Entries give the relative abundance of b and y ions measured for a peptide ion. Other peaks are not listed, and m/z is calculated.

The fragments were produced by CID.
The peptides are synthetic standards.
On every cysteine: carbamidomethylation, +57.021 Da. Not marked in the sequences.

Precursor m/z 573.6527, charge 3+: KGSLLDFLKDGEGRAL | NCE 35
359.240 <1> "y3"
416.262 <14> "y4"
423.227 <16> "y8++"
479.769 <4> "y9++"
499.324 <3> "b5"
545.304 <6> "y5"
553.304 <35> "y10++"
559.316 <17> "b10++"
602.326 <31> "y6"
610.817 <8> "y11++"
614.351 <18> "b6"
652.348 <5> "b12++"
667.359 <10> "y12++"
717.353 <51> "y7"
723.901 <4> "y13++"
761.419 <8> "b7"
767.417 <16> "y14++"
794.428 <5> "b15++"
795.928 <100> "y15++"
845.448 <11> "y8"
874.503 <26> "b8"
958.532 <1> "y9"
1002.598 <1> "b9"

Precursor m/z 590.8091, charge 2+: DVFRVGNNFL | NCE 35
215.103 <5> "b2"
279.170 <8> "y2"
362.171 <11> "b3"
393.213 <3> "y3"
410.227 <1> "y7++"
451.728 <7> "b8++"
483.761 <21> "y8++"
507.256 <7> "y4"
518.272 <20> "b4"
525.262 <100> "b9++"
533.296 <2> "y9++"
564.278 <11> "y5"
617.341 <19> "b5"
663.346 <17> "y6"
674.362 <9> "b6"
788.405 <8> "b7"
819.447 <9> "y7"
902.448 <18> "b8"
966.516 <14> "y8"
1049.516 <5> "b9"

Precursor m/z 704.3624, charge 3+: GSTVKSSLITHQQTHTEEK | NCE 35
246.108 <2> "b3"
276.155 <12> "y2"
345.177 <7> "b4"
437.256 <2> "b9++"
487.779 <19> "b10++"
500.738 <7> "y8++"
506.246 <14> "y4"
556.309 <29> "b11++"
560.304 <17> "b6"
569.268 <36> "y9++"
619.792 <24> "y10++"
620.338 <36> "b12++"
643.305 <24> "y5"
647.336 <10> "b7"
676.334 <19> "y11++"
684.367 <21> "b13++"
732.876 <17> "y12++"
734.891 <19> "b14++"
744.352 <19> "y6"
760.420 <14> "b8"
776.392 <19> "y13++"
803.421 <33> "b15++"
819.908 <100> "y14++"
853.945 <24> "b16++"
872.411 <17> "y7"
873.504 <17> "b9"
883.955 <83> "y15++"
918.466 <74> "b17++"
933.489 <33> "y16++"
974.552 <31> "b10"
982.987 <43> "b18++"
984.013 <12> "y17++"
1000.469 <21> "y8"
1111.611 <10> "b11"
1137.528 <10> "y9"
1238.576 <5> "y10"
1239.669 <5> "b12"

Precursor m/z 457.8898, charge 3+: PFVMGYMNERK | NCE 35
147.113 <1> "y1"
152.111 <3> "y2++"
245.128 <26> "b2"
273.653 <2> "y4++"
303.214 <9> "y2"
339.174 <5> "y5++"
344.197 <11> "b3"
420.705 <4> "y6++"
432.257 <7> "y3"
449.216 <22> "y7++"
475.237 <2> "b4"
514.736 <30> "y8++"
532.259 <7> "b5"
546.299 <16> "y4"
564.270 <100> "y9++"
613.278 <4> "b10++"
637.805 <98> "y10++"
677.340 <7> "y5"
695.322 <14> "b6"
826.363 <2> "b7"
897.425 <5> "y7"
1028.465 <1> "y8"
1069.448 <2> "b9"

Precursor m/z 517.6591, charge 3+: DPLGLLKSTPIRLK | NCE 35
213.087 <4> "b2"
313.721 <21> "y5++"
326.171 <10> "b3"
364.245 <3> "y6++"
369.231 <3> "b7++"
383.193 <4> "b4"
407.761 <4> "y7++"
416.298 <3> "y3"
463.271 <7> "b9++"
471.808 <7> "y8++"
496.277 <8> "b5"
511.798 <1> "b10++"
528.350 <6> "y9++"
529.382 <4> "y4"
584.892 <7> "y10++"
609.361 <10> "b6"
613.403 <100> "y11++"
626.435 <40> "y5"
669.945 <19> "y12++"
702.932 <3> "b13++"
718.472 <3> "y13++"
727.482 <3> "y6"
737.456 <3> "b7"
814.515 <7> "y7"
824.488 <3> "b8"
925.535 <4> "b9"

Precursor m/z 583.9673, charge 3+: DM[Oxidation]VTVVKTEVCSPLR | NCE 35
263.070 <17> "b2"
316.663 <3> "y5++"
362.138 <10> "b3"
366.197 <3> "y6++"
385.256 <4> "y3"
445.736 <4> "b8++"
463.186 <5> "b4"
472.288 <9> "y4"
481.242 <2> "y8++"
510.258 <5> "b9++"
545.290 <19> "y9++"
559.792 <3> "b10++"
562.254 <14> "b5"
594.824 <17> "y10++"
632.318 <16> "y5"
639.807 <6> "b11++"
644.358 <15> "y11++"
661.323 <4> "b6"
683.323 <1> "b12++"
694.882 <100> "y12++"
731.387 <9> "y6"
744.416 <93> "y13++"
788.391 <1> "b14++"
789.417 <1> "b7"
860.429 <1> "y7"
961.477 <3> "y8"
1019.508 <2> "b9"

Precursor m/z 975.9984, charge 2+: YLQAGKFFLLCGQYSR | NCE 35
405.213 <11> "b3"
425.214 <7> "y3"
476.250 <7> "b4"
498.750 <1> "y8++"
533.272 <8> "b5"
534.797 <1> "b9++"
553.273 <7> "y4"
572.284 <1> "y9++"
610.294 <22> "y5"
661.367 <9> "b6"
671.355 <3> "b11++"
699.866 <3> "b12++"
709.866 <4> "y11++"
738.377 <4> "y12++"
763.895 <3> "b13++"
770.325 <49> "y6"
773.895 <8> "y13++"
808.435 <32> "b7"
837.925 <18> "y14++"
845.427 <9> "b14++"
883.409 <54> "y7"
888.943 <5> "b15++"
894.467 <22> "y15++"
955.504 <20> "b8"
996.493 <50> "y8"
1068.588 <12> "b9"
1143.562 <70> "y9"
1181.672 <23> "b10"
1290.630 <100> "y10"
1341.702 <9> "b11"
1398.724 <4> "b12"
1418.725 <16> "y11"
1475.746 <28> "y12"
1526.782 <7> "b13"
1546.783 <14> "y13"
1674.842 <1> "y14"
1689.846 <3> "b14"
1776.878 <3> "b15"

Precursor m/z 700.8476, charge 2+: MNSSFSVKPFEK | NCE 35
246.091 <9> "b2"
276.155 <7> "y2"
333.123 <6> "b3"
374.224 <8> "y6++"
417.740 <4> "y7++"
420.155 <3> "b4"
423.224 <4> "y3"
491.274 <7> "y8++"
520.277 <100> "y4"
534.790 <12> "y9++"
563.273 <2> "b10++"
567.223 <5> "b5"
578.306 <57> "y10++"
627.795 <4> "b11++"
635.327 <32> "y11++"
648.372 <49> "y5"
654.255 <5> "b6"
747.440 <20> "y6"
753.324 <11> "b7"
834.472 <60> "y7"
881.419 <8> "b8"
978.471 <3> "b9"
981.540 <32> "y8"
1068.572 <22> "y9"
1125.540 <8> "b10"
1155.604 <25> "y10"
1254.582 <14> "b11"
1269.647 <4> "y11"

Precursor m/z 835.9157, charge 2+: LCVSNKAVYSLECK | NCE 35
274.122 <13> "b2"
307.143 <36> "y2"
373.190 <9> "b3"
436.186 <10> "y3"
436.737 <1> "b8++"
460.222 <4> "b4"
549.270 <17> "y4"
561.784 <3> "b10++"
574.265 <6> "b5"
606.308 <2> "y10++"
618.326 <5> "b11++"
636.302 <56> "y5"
649.824 <9> "y11++"
682.848 <2> "b12++"
699.358 <37> "y12++"
702.360 <11> "b6"
762.863 <8> "b13++"
773.397 <27> "b7"
779.374 <37> "y13++"
799.365 <98> "y6"
872.466 <39> "b8"
898.434 <50> "y7"
969.471 <100> "y8"
1035.529 <32> "b9"
1097.566 <28> "y9"
1122.561 <11> "b10"
1211.609 <21> "y10"
1235.645 <15> "b11"
1298.641 <55> "y11"
1364.688 <32> "b12"
1397.709 <27> "y12"
1524.719 <6> "b13"

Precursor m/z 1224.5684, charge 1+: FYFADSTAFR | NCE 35
393.224 <2> "y3"
458.207 <2> "b3"
494.272 <5> "y4"
529.245 <1> "b4"
581.304 <100> "y5"
644.271 <5> "b5"
696.331 <5> "y6"
731.304 <2> "b6"
767.368 <2> "y7"
903.388 <2> "b8"
914.437 <6> "y8"
1077.500 <7> "y9"

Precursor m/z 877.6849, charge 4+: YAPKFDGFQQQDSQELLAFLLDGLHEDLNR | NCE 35
299.491 <1> "y7+++"
332.160 <2> "b3"
390.190 <1> "b7++"
392.191 <5> "y6++"
402.246 <4> "y3"
448.733 <4> "y7++"
460.255 <4> "b4"
463.724 <1> "b8++"
477.244 <12> "y8++"
481.253 <1> "y12+++"
517.273 <5> "y4"
527.753 <7> "b9++"
534.757 <25> "y9++"
542.626 <4> "y14+++"
580.321 <2> "y15+++"
591.783 <26> "b10++"
607.324 <5> "b5"
623.335 <4> "y16+++"
646.315 <7> "y5"
647.841 <16> "y11++"
655.812 <10> "b11++"
666.021 <5> "y17+++"
695.032 <6> "y18+++"
713.325 <21> "b12++"
721.375 <44> "y12++"
722.351 <26> "b6"
733.374 <5> "y19+++"
756.894 <85> "y13++"
776.061 <9> "y20+++"
779.372 <12> "b7"
783.374 <15> "y6"
813.436 <62> "y14++"
818.747 <10> "y21+++"
820.871 <30> "b14++"
861.433 <28> "y22+++"
869.978 <19> "y15++"
885.392 <2> "b15++"
896.458 <5> "y7"
910.456 <12> "y23+++"
926.441 <27> "b8"
929.463 <6> "y24+++"
934.499 <31> "y16++"
941.934 <7> "b16++"
953.480 <20> "y8"
954.808 <11> "b25+++"
967.805 <5> "y25+++"
998.529 <41> "y17++"
1016.828 <11> "y26+++"
1033.995 <17> "b18++"
1036.165 <11> "b27+++"
1042.045 <48> "y18++"
1054.499 <22> "b9"
1059.526 <7> "y27+++"
1068.507 <23> "y9"
1073.859 <9> "b28+++"
1091.877 <99> "y28+++"
1099.558 <100> "y19++"
1107.529 <11> "b19++"
1111.874 <10> "b29+++"
1115.556 <7> "y29+++"
1164.071 <47> "b20++"
1181.591 <12> "y10"
1182.558 <14> "b10"
1220.613 <10> "b21++"
1227.617 <20> "y21++"
1278.126 <5> "b22++"
1291.646 <4> "y22++"
1294.675 <5> "y11"
1306.637 <2> "b23++"
1310.616 <4> "b11"
1425.643 <2> "b12"
1441.743 <1> "y12"
1496.230 <1> "b26++"
1512.675 <4> "b13"

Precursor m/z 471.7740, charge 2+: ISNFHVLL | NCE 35
201.123 <32> "b2"
245.186 <43> "y2"
315.166 <4> "b3"
344.254 <5> "y3"
349.685 <18> "b6++"
371.716 <9> "y6++"
406.227 <70> "b7++"
415.232 <11> "y7++"
462.235 <77> "b4"
481.313 <9> "y4"
599.294 <19> "b5"
628.382 <16> "y5"
698.362 <66> "b6"
742.425 <85> "y6"
811.446 <100> "b7"
829.457 <59> "y7"